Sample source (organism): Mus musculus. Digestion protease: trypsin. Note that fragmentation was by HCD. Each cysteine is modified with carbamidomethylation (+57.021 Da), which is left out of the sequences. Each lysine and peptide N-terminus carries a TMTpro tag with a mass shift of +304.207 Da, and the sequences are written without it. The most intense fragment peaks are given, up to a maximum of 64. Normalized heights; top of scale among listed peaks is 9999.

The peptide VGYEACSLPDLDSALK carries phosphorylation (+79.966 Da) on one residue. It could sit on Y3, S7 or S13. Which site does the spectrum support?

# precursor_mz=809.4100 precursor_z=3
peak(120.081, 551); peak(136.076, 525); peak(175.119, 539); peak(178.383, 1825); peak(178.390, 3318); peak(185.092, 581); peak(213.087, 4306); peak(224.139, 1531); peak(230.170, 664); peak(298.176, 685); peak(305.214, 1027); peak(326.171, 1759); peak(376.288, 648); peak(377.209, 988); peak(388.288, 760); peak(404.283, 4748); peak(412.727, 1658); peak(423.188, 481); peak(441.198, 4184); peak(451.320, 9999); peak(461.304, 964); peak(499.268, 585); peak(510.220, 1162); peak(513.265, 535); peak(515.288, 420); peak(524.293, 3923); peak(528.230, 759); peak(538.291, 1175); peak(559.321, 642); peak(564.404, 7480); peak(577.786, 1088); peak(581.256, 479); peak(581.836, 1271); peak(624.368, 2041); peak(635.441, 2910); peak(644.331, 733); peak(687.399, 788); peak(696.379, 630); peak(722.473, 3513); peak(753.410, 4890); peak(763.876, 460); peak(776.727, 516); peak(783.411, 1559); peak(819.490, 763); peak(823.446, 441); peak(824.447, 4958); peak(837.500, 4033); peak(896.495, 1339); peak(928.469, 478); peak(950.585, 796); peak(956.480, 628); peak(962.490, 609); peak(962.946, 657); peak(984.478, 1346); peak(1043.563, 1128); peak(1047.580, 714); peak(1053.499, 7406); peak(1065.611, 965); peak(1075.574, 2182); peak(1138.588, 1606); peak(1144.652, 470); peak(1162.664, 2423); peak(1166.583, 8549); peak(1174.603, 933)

It is on S7, making the peptide VGYEACS[Phospho]LPDLDSALK. b3 at 624.368, b5 at 824.447 and b6 at 984.478 can be explained by S7 but not by Y3. Ion evidence (y4 at 722.473, y5 at 837.500 and y8 at 1162.664) fits S7, not S13.

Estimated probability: 0.99
Fragment annotation:
| m/z | ion |
|---|---|
| 451.320 | y1 |
| 564.404 | y2 |
| 635.441 | y3 |
| 722.473 | y4 |
| 837.500 | y5 |
| 950.585 | y6 |
| 1065.611 | y7 |
| 1162.664 | y8 |
| 581.836 | y8++ |
| 404.283 | b1 |
| 461.304 | b2 |
| 624.368 | b3 |
| 753.410 | b4 |
| 824.447 | b5 |
| 984.478 | b6 |
| 819.490 | y5-H2O |
| 1144.652 | y8-H2O |
| 1053.499 | b7-H3PO4 |
| 1166.583 | b8-H3PO4 |
| 376.288 | a1 |
| 956.480 | a6 |
| 185.092 | internal PD-CO |
| 213.087 | internal PD |
| 326.171 | internal LPD |
| 441.198 | internal PDLD |
| 528.230 | internal PDLDS |
| 136.076 | immonium Y |
| 305.214 | whole tag |